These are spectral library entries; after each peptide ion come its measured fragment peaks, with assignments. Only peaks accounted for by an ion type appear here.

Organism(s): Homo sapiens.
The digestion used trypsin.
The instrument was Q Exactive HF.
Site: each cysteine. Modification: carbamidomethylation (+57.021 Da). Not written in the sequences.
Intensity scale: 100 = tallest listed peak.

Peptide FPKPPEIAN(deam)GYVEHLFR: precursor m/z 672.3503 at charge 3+
175.120 29 y1
217.134 51 a2
226.155 100 int(PK)
245.128 27 b2
322.187 22 y2
373.223 39 b3
435.267 29 y3
508.278 20 int(PPEIA)
572.323 64 y4
696.366 30 b6
701.374 75 y5
800.438 32 y6
821.916 33 y14^2+
1020.518 35 y8
1135.559 40 y9
1206.590 41 y10
Match confidence: 99%